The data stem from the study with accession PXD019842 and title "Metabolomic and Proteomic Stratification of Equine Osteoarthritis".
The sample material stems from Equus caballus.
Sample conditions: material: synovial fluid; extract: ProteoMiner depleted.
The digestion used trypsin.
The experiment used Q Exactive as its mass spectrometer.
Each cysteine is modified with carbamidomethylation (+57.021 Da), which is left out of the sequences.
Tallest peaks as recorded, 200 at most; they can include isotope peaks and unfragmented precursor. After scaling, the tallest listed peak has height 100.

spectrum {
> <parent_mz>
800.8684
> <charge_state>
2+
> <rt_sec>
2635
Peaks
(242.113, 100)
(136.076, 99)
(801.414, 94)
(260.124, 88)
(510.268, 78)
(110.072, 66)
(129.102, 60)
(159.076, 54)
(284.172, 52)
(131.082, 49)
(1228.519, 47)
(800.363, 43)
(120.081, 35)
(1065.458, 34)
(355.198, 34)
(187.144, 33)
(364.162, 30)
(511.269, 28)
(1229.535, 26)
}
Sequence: SATLYDYYNPEHK (0.99)
Modified residues: none
Elemental formula: C73H101N17O24
Calculated monoisotopic mass: 1599.7205 Da
Mass error: +1.1 ppm
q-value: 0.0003
Protein match: C4a anaphylatoxin (LOC100059239, A0A9L0R7H5)
Protein positions: 1553-1565
Protein's organism: Equus caballus
Residues whose order the peaks leave open: S1-A2, D6-N9, P10-E11, H12-K13
Fragment assignments: [(110.072, "imm H"), (129.102, "y1-H2O+"), (131.082, "a2+"), (136.076, "imm Y"), (159.076, "b2+"), (242.113, "b3-H2O+"), (260.124, "b3+"), (284.172, "y2+"), (355.198, "b4-H2O+"), (364.162, "internal PEH"), (510.268, "y4+"), (511.269, "y4+ isotope"), (1065.458, "y8+"), (1228.519, "y9+")]